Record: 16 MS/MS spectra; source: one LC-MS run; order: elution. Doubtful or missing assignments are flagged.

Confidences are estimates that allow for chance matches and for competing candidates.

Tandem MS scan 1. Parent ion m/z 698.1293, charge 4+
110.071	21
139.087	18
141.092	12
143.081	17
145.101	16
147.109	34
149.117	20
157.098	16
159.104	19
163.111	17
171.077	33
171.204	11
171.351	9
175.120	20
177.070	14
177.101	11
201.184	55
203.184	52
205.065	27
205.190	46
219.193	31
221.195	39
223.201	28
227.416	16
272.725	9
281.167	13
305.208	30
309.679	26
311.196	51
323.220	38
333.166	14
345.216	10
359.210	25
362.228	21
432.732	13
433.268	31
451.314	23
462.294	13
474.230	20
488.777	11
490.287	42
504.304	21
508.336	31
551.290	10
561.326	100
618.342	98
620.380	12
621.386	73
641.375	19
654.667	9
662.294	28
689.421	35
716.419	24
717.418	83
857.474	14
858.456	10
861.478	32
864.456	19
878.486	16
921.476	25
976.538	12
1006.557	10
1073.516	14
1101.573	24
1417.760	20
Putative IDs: {"(itraq8)-GQAGVM(ox)GFP(ox)GP(ox)K(itraq8)GAAGEP(ox)GK(itraq8)": 0.70}
Marked peaks: y1+ = 451.314, y2+ = 508.336, y3+ = 621.386, y3++ = 311.196, y6+ = 878.486, y8+ = 1006.557, y12++ = 861.478, b1+ = 362.228, b2+ = 490.287, b3+ = 561.326, b4+ = 618.342, b5+ = 717.418, b6+ = 864.456, b7+ = 921.476, b7-CH4SO+ = 857.474, a2+ = 462.294, a5+ = 689.421, internal P(ox)GP(ox)K(itraq8) = 716.419, cleaved tag = 305.208

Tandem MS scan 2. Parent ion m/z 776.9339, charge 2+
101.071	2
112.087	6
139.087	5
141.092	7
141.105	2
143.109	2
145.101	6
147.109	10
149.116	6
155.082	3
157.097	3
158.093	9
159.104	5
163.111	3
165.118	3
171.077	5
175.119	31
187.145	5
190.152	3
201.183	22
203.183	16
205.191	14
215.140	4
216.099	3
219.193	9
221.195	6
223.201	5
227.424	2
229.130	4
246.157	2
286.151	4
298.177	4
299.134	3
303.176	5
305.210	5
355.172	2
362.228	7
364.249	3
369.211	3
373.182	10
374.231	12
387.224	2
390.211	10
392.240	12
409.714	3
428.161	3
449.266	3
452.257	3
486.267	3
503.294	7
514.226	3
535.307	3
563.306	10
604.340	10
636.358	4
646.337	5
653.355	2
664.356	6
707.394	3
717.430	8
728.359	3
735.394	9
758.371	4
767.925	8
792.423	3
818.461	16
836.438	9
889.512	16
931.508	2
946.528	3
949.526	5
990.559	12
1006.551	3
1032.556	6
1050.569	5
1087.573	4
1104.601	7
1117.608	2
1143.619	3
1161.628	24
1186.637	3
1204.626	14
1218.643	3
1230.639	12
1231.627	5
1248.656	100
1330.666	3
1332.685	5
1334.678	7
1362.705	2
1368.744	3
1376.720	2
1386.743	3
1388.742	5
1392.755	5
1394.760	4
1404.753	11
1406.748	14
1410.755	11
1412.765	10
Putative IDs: {"(itraq8)-SGNTATLTISGAR": 0.99}
Marked peaks: y1+ = 175.119, y2+ = 246.157, y3+ = 303.176, y4+ = 390.211, y5+ = 503.294, y6+ = 604.340, y7+ = 717.430, y8+ = 818.461, y9+ = 889.512, y10+ = 990.559, y11+ = 1104.601, y12+ = 1161.628, b1+ = 392.240, b2+ = 449.266, b3+ = 563.306, b4+ = 664.356, b5+ = 735.394, b6+ = 836.438, b7+ = 949.526, b8+ = 1050.569, y1-NH3+ = 158.093, y2-NH3+ = 229.130, y3-NH3+ = 286.151, y4-NH3+ = 373.182, y5-NH3+ = 486.267, y11-NH3+ = 1087.573, y12-H2O+ = 1143.619, b4-H2O+ = 646.337, b7-H2O+ = 931.508, b8-H2O+ = 1032.556, a1+ = 364.249, a3+ = 535.307, a4+ = 636.358, a5+ = 707.394, precursor-H2O++ = 767.925, internal SGA = 216.099, internal TATL = 387.224, imm. R-NH3 = 112.087, cleaved tag = 305.210

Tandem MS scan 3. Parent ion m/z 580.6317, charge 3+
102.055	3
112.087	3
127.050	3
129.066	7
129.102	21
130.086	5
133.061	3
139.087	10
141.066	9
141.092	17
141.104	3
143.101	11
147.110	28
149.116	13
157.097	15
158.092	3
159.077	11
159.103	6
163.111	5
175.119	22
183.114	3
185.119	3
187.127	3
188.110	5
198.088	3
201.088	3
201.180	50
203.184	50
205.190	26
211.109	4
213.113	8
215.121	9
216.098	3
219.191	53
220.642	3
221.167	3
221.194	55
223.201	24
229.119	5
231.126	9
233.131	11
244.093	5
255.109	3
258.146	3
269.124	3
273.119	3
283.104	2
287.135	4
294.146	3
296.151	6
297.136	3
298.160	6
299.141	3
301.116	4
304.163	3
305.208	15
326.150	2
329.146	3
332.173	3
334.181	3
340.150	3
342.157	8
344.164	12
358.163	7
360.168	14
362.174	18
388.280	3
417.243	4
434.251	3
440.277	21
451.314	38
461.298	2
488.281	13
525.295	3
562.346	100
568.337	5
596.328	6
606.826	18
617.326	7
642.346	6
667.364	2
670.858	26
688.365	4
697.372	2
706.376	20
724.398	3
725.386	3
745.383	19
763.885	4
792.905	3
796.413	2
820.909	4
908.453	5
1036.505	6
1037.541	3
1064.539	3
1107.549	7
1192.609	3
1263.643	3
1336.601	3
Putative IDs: {"(itraq8)-VGGN(deam)AGAYGAEALER": 0.85}
Marked peaks: y1+ = 175.119, y2+ = 304.163, y3+ = 417.243, y4+ = 488.281, y5+ = 617.326, y6+ = 688.365, y7+ = 745.383, y8+ = 908.453, y10+ = 1036.505, y11+ = 1107.549, y14+ = 1336.601, b2+ = 461.298, y1-NH3+ = 158.092, y2-NH3+ = 287.135, imm. E = 102.055, imm. R-NH3 = 112.087

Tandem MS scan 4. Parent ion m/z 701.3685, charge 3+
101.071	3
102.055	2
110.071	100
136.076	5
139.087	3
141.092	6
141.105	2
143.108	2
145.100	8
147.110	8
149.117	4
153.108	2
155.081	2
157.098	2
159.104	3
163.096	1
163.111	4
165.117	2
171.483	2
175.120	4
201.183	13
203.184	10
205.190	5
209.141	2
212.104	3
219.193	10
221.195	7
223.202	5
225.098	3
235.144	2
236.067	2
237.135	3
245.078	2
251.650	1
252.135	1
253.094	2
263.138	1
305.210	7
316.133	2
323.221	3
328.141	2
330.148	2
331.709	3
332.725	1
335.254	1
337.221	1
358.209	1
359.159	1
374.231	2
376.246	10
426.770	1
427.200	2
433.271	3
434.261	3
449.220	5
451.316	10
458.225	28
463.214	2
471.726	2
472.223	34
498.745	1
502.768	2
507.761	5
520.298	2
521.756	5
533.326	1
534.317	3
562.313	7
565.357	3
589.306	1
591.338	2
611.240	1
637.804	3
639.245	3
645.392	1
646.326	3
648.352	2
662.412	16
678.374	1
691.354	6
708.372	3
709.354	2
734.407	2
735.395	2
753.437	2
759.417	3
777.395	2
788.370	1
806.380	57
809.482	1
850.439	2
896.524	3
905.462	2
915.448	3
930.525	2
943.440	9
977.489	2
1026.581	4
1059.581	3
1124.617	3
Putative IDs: {"(itraq8)-AGEEDHVYSFPNK(itraq8) with an M+1 precursor": 0.99}
Marked peaks: y1+ = 451.316, y2+ = 565.357, y3+ = 662.412, y3++ = 331.709, y4+ = 809.482, y5+ = 896.524, y6+ = 1059.581, y8++ = 648.352, b1+ = 376.246, b2+ = 433.271, b3+ = 562.313, b4+ = 691.354, b5+ = 806.380, b6+ = 943.440, b6++ = 472.223, b7++ = 521.756, y3-NH3+ = 645.392, b5-H2O+ = 788.370, b6-H2O++ = 463.214, b9-H2O++ = 637.804, a3+ = 534.317, a6+ = 915.448, internal HV-CO = 209.141, internal PN = 212.104, internal DH-CO = 225.098, internal VY-CO = 235.144, internal HV = 237.135, internal ED = 245.078, internal DH = 253.094, internal VY = 263.138, imm. E = 102.055, imm. H = 110.071, imm. Y = 136.076, cleaved tag = 305.210

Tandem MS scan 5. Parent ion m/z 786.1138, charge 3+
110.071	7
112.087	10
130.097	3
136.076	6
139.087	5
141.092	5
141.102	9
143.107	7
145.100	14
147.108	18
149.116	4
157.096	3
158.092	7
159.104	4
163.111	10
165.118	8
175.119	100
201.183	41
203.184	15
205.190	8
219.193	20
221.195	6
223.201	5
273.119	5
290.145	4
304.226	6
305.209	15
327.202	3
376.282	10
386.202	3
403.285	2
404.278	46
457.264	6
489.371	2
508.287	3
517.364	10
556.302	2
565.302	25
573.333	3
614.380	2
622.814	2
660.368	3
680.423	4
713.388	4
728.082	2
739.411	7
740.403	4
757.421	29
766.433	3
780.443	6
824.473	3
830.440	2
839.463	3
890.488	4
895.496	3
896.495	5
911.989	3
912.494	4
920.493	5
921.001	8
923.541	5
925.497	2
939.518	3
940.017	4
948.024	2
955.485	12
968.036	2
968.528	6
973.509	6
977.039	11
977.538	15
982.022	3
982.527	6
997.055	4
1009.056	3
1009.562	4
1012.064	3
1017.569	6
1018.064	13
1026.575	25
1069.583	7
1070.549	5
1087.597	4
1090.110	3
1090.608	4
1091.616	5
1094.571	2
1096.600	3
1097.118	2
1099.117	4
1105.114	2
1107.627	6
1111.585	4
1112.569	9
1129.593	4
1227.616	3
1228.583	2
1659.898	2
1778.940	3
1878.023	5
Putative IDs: {"(itraq8)-VIC(cam)K(itraq8)DSERPSGILDR with an M+3 precursor": 0.99}
Marked peaks: y1+ = 175.119, y2+ = 290.145, y5+ = 573.333, y6+ = 660.368, y7+ = 757.421, y8++ = 457.264, y10+ = 1129.593, y10++ = 565.302, y11++ = 622.814, b1+ = 404.278, b2+ = 517.364, b14++ = 1090.110, y1-NH3+ = 158.092, y2-NH3+ = 273.119, y3-NH3+ = 386.202, y5-NH3+ = 556.302, y7-H2O+ = 739.411, y8-NH3+ = 896.495, y10-H2O+ = 1111.585, y10-NH3+ = 1112.569, y12-NH3+ = 1659.898, y12-NH3++ = 830.440, a1+ = 376.282, a2+ = 489.371, imm. R-NH3 = 112.087, b14++ iso1 = 1090.608

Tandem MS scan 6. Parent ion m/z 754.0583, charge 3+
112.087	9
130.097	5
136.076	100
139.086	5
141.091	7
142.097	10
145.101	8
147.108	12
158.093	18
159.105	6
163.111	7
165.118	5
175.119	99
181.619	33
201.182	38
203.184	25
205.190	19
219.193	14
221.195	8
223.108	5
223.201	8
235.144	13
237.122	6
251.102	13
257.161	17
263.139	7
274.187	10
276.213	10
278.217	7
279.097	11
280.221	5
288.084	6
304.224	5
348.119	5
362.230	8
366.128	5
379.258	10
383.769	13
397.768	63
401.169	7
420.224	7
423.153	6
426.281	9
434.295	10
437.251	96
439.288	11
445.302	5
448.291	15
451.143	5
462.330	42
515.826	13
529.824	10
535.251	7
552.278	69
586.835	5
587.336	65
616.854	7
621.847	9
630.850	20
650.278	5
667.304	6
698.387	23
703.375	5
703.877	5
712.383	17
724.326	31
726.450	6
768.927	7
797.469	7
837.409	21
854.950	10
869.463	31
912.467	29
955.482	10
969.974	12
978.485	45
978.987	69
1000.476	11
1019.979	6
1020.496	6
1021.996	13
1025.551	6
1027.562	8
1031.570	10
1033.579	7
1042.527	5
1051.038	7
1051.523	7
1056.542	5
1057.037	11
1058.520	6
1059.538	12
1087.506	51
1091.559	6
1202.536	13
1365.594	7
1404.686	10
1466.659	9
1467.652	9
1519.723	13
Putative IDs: no confident match

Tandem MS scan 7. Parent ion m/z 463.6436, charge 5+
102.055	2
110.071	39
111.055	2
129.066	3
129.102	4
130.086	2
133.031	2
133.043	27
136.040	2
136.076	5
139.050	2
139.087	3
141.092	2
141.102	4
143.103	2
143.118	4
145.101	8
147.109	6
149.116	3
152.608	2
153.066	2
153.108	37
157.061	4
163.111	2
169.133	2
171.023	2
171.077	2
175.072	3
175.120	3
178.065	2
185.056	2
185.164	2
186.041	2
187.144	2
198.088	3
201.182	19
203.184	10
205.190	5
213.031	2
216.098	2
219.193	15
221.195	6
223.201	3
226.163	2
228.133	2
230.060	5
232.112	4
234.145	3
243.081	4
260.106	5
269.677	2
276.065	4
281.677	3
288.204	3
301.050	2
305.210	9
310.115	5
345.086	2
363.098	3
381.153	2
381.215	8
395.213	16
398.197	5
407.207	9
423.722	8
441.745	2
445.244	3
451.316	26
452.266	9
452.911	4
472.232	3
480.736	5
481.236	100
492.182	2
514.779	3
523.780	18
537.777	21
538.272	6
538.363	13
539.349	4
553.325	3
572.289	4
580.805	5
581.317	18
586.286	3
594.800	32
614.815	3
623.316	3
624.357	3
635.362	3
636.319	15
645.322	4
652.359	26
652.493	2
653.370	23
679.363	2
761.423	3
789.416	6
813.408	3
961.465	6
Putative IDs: {"(itraq8)-FEAHGDINTIVC(cam)N(deam)SK(itraq8)": 0.90}
Marked peaks: y1+ = 451.316, y1++ = 226.163, y2++ = 269.677, y3+ = 653.370, y4+ = 813.408, y4++ = 407.207, b2+ = 581.317, b3+ = 652.359, b4+ = 789.416, b4++ = 395.213, b5++ = 423.722, b6+ = 961.465, b6++ = 481.236, b7++ = 537.777, b8++ = 594.800, b9++ = 645.322, y3-H2O+ = 635.362, y4-H2O++ = 398.197, b6-H2O++ = 472.232, b8-NH3++ = 586.286, b9-H2O++ = 636.319, a2+ = 553.325, a3+ = 624.357, a4+ = 761.423, internal NT-H2O = 198.088, internal NT = 216.098, internal IN = 228.133, internal VC(cam)-CO = 232.112, internal VC(cam) = 260.106, internal C(cam)N(deam) = 276.065, internal HGD = 310.115, internal C(cam)N(deam)S-H2O = 345.086, internal C(cam)N(deam)S = 363.098, internal AHGD = 381.153, imm. E = 102.055, imm. H = 110.071, imm. C(cam) = 133.043, cleaved tag = 305.210

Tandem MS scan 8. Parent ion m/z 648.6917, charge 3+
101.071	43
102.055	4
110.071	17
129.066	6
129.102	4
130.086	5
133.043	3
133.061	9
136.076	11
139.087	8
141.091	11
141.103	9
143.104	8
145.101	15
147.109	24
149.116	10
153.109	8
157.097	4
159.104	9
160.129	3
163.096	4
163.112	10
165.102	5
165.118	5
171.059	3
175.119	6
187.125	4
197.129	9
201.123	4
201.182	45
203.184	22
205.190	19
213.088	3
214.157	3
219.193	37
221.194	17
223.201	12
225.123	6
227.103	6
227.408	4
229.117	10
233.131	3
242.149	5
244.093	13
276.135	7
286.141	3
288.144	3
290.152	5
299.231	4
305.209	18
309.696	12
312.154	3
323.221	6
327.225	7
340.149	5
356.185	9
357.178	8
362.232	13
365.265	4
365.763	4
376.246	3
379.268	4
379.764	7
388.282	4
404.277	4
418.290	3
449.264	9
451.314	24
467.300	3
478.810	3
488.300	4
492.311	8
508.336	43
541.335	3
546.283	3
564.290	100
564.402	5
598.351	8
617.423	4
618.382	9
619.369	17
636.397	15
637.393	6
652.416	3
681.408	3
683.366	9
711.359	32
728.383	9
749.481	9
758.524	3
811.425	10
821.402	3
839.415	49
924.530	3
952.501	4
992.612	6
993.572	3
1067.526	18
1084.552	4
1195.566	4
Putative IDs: {"(itraq8)-GSDFQLN(deam)QLQGK(itraq8)": 0.90}
Marked peaks: y1+ = 451.314, y2+ = 508.336, y3+ = 636.397, y4+ = 749.481, b1+ = 362.232, b2+ = 449.264, b3+ = 564.290, b4+ = 711.359, b5+ = 839.415, b6+ = 952.501, b7+ = 1067.526, y3-H2O+ = 618.382, y3-NH3+ = 619.369, b3-H2O+ = 546.283, b5-H2O+ = 821.402, a4+ = 683.366, a5+ = 811.425, imm. Q = 101.071, cleaved tag = 305.209

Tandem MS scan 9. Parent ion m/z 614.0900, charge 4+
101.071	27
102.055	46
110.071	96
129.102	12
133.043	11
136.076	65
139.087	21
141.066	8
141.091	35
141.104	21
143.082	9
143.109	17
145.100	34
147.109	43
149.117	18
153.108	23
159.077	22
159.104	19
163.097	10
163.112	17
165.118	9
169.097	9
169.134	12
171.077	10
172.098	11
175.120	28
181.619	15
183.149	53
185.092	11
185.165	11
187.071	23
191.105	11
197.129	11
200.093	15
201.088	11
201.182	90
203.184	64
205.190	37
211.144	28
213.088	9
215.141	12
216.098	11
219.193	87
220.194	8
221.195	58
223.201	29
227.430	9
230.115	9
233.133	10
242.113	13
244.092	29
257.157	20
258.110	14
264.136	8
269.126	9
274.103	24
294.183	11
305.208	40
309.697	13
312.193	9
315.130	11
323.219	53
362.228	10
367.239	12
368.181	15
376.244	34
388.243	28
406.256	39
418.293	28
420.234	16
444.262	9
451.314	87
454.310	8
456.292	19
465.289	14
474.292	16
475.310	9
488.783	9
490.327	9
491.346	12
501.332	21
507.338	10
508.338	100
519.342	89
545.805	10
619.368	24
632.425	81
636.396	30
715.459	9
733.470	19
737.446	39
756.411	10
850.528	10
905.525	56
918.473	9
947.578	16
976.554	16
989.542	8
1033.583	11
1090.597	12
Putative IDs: {"(itraq8)-TLLTGDAGGEAAGSPLTQGK(itraq8) with an M+1 precursor": 0.99}
Marked peaks: y1+ = 451.314, y2+ = 508.338, y3+ = 636.396, y4+ = 737.446, y5+ = 850.528, y6+ = 947.578, y6++ = 474.292, b1+ = 406.256, b2+ = 519.342, b3+ = 632.425, b4+ = 733.470, b6+ = 905.525, b7+ = 976.554, b8+ = 1033.583, b9+ = 1090.597, y2-H2O+ = 490.327, y3-NH3+ = 619.368, y6-H2O++ = 465.289, b2-H2O+ = 501.332, b4-H2O+ = 715.459, a2+ = 491.346, internal AGS = 216.098, internal GSP = 242.113, internal GDA = 244.092, internal TGD = 274.103, internal AGGE = 315.130, imm. Q = 101.071, imm. E = 102.055

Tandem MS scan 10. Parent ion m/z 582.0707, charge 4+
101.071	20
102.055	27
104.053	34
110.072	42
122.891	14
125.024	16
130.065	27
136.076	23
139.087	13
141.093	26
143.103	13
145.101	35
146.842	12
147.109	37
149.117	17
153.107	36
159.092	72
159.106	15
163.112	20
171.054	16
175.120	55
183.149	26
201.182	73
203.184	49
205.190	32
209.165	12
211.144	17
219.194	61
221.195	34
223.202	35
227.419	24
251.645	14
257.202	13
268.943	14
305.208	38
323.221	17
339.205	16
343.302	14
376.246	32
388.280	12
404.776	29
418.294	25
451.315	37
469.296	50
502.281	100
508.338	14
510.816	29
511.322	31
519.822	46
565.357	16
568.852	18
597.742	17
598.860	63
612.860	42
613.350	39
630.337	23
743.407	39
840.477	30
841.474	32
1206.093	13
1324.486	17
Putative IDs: {"(itraq8)-AK(itraq8)ETWMEPLQPMVR with an M+1 precursor": 0.99}
Marked peaks: y1+ = 175.120, y4+ = 502.281, y4++ = 251.645, y5+ = 630.337, y7+ = 840.477, b1+ = 376.246, b2++ = 404.776, b3++ = 469.296, b4++ = 519.822, b5++ = 612.860, b4-H2O++ = 510.816, imm. Q = 101.071, imm. E = 102.055, imm. M = 104.053, imm. W = 159.092, b4-H2O++ iso1 = 511.322, y7+ iso1 = 841.474

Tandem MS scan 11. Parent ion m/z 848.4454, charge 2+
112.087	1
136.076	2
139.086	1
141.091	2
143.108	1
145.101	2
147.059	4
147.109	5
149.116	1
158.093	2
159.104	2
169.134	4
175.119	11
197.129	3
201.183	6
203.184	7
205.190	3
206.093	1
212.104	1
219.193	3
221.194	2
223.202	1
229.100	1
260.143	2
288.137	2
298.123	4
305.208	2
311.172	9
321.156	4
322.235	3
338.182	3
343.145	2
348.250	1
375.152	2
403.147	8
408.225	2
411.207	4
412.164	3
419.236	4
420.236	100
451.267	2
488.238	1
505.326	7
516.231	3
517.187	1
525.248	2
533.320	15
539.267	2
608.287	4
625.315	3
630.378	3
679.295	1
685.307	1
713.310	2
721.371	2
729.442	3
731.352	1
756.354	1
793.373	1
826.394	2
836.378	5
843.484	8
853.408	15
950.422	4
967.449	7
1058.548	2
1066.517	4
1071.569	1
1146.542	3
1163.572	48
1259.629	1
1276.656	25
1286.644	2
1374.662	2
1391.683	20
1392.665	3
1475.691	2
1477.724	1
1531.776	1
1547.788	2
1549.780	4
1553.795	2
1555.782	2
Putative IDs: {"(itraq8)-DIPVNPMC(pam)IYR": 0.90}
Marked peaks: y1+ = 175.119, y2+ = 338.182, y3+ = 451.267, y4+ = 625.315, y5+ = 756.354, y6+ = 853.408, y7+ = 967.449, y8+ = 1066.517, y9+ = 1163.572, y10+ = 1276.656, b1+ = 420.236, b2+ = 533.320, b3+ = 630.378, b4+ = 729.442, b5+ = 843.484, b7+ = 1071.569, y1-NH3+ = 158.093, y2-NH3+ = 321.156, y4-NH3+ = 608.287, y6-NH3+ = 836.378, y7-NH3+ = 950.422, y8-NH3++ = 525.248, y9-NH3+ = 1146.542, y10-NH3+ = 1259.629, a2+ = 505.326, internal PV-CO = 169.134, internal PV = 197.129, internal NP = 212.104, internal PM = 229.100, internal C(pam)I-CO = 260.143, internal C(pam)I = 288.137, internal PVN = 311.172, internal NPM = 343.145, internal PMC(pam) = 403.147, internal PVNP = 408.225, internal PMC(pam)I = 516.231, internal NPMC(pam) = 517.187, internal PVNPM = 539.267, internal PMC(pam)IY = 679.295, internal PVNPMC(pam) = 713.310, imm. R-NH3 = 112.087, imm. Y = 136.076

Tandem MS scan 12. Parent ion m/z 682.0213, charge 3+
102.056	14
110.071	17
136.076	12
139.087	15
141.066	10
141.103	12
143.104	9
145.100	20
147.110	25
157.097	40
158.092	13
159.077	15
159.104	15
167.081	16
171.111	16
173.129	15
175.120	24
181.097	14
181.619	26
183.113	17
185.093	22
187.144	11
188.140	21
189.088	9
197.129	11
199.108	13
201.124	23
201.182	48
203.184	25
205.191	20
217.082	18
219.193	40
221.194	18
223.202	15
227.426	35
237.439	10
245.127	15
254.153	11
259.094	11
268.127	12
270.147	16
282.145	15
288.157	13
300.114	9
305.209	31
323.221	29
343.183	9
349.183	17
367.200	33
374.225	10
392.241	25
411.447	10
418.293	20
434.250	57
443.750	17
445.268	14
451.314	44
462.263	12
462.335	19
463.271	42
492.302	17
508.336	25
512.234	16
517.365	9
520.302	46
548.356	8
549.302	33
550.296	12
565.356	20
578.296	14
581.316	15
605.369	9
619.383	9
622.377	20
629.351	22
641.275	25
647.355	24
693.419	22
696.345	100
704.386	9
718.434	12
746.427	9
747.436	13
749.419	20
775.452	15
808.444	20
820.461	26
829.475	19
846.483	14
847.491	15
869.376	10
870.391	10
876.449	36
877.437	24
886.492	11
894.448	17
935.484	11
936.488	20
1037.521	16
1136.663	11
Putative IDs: {"(itraq8)-EFDPTITDASLSLSSR with an M+1 precursor": 0.99}
Marked peaks: y1+ = 175.120, y3+ = 349.183, y4+ = 462.263, y5+ = 549.302, y7+ = 749.419, y8+ = 820.461, y9+ = 935.484, b1+ = 434.250, b2+ = 581.316, b3+ = 696.345, b5+ = 894.448, y1-NH3+ = 158.092, y2-NH3+ = 245.127, b5-H2O+ = 876.449, internal SLS-H2O = 270.147, internal SLS = 288.157, imm. E = 102.056, y9+ iso1 = 936.488

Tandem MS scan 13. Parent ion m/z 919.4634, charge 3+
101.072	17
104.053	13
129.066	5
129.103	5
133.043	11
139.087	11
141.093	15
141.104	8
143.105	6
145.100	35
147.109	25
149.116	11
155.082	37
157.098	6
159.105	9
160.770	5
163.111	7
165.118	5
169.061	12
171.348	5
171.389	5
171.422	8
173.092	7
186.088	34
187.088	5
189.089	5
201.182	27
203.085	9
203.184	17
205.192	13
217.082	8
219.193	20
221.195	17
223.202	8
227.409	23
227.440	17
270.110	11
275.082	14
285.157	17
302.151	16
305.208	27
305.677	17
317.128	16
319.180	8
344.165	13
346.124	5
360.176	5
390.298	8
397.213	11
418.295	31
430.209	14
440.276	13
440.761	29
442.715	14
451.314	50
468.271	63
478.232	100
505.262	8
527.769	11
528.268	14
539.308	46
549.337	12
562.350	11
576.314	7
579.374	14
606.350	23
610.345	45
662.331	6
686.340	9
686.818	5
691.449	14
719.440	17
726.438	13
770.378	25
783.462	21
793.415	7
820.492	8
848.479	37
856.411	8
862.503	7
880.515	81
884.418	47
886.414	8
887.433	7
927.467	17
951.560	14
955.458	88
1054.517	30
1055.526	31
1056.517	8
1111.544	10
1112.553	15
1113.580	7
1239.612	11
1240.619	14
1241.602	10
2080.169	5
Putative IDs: {"(itraq8)-YAAC(cam)NAVGQMATDFAPGFQK(itraq8) with an M+1 precursor": 0.99}
Marked peaks: y1+ = 451.314, y2+ = 579.374, y3+ = 726.438, y4+ = 783.462, y5+ = 880.515, y5++ = 440.761, y6+ = 951.560, b1+ = 468.271, b2+ = 539.308, b3+ = 610.345, b4+ = 770.378, b5+ = 884.418, b6+ = 955.458, b7+ = 1054.517, b8+ = 1111.544, b9+ = 1239.612, y2-NH3+ = 562.350, y15-H2O++ = 927.467, a1+ = 440.276, internal NAV = 285.157, internal GQM = 317.128, internal PGFQ = 430.209, imm. Q = 101.072, imm. M = 104.053, imm. C(cam) = 133.043, b7+ iso1 = 1055.526, b8+ iso1 = 1112.553, b9+ iso1 = 1240.619

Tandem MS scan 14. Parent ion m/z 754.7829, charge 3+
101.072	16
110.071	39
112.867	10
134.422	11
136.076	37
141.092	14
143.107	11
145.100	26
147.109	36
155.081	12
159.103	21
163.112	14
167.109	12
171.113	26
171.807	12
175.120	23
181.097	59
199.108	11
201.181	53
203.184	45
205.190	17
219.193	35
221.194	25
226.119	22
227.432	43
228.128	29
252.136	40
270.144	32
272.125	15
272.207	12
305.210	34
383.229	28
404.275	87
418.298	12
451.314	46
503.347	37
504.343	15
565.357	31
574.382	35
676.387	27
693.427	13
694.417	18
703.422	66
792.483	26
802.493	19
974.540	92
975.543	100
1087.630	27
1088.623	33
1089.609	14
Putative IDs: {"(itraq8)-VVAEVGDIPTALVQNK(itraq8) with an M+1 precursor": 0.99}
Marked peaks: y1+ = 451.314, y2+ = 565.357, y4+ = 792.483, b1+ = 404.275, b2+ = 503.347, b3+ = 574.382, b4+ = 703.422, b5+ = 802.493, b7+ = 974.540, b8+ = 1087.630, y3-NH3+ = 676.387, internal PTA = 270.144, internal VGD = 272.125, internal IPTA = 383.229, imm. Q = 101.072, cleaved tag = 305.210, b7+ iso1 = 975.543

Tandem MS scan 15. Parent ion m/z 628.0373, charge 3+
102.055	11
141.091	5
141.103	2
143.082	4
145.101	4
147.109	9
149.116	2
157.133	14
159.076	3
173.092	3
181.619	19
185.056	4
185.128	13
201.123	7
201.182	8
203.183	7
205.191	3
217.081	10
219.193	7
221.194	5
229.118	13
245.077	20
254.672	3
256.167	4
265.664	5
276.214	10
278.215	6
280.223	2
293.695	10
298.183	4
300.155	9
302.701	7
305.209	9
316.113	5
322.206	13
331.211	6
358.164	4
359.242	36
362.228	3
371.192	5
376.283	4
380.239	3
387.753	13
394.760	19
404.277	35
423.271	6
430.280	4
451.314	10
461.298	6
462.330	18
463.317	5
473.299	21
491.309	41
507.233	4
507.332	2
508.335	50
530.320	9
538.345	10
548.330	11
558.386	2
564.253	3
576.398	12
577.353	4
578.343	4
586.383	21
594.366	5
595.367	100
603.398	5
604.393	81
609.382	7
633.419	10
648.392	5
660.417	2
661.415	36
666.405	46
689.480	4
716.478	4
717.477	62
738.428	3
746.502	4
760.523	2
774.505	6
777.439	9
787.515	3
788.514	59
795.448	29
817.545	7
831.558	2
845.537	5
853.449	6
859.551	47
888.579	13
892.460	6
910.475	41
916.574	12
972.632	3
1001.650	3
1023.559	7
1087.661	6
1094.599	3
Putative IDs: no peptide assigned

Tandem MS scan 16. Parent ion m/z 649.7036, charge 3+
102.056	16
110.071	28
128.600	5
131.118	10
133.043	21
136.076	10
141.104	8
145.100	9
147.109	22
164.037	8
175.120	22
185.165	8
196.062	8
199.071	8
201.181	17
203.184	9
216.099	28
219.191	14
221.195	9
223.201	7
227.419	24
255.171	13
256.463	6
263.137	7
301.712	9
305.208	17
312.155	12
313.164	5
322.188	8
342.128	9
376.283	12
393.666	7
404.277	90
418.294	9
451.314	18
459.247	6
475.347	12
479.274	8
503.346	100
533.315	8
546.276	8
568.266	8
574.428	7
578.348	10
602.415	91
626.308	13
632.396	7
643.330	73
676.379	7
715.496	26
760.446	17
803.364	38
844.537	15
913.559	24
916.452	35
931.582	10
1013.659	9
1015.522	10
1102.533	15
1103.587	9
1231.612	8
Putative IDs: {"(itraq8)-VVVIESVLC(cam)PSHFR with an M+1 precursor": 0.90}
Marked peaks: y1+ = 175.120, y2+ = 322.188, y3+ = 459.247, y4+ = 546.276, y5+ = 643.330, y6+ = 803.364, y7+ = 916.452, y8+ = 1015.522, y9+ = 1102.533, y10+ = 1231.612, b1+ = 404.277, b2+ = 503.346, b3+ = 602.415, b4+ = 715.496, b5+ = 844.537, b6+ = 931.582, y5-NH3+ = 626.308, y5-H2O++ = 313.164, y6-NH3++ = 393.666, b6-H2O+ = 913.559, a1+ = 376.283, a2+ = 475.347, a3+ = 574.428, imm. E = 102.056, imm. H = 110.071, imm. C(cam) = 133.043

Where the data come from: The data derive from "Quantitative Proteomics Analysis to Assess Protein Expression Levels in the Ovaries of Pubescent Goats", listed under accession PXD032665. Origin (species): Capra hircus. Recorded for this sample: strain: Anhui white goat; material: ovary; itraq mix: prepubertal and pubertal ovaries. Proteins were subjected to digestion with trypsin. Measured on Q Exactive HF.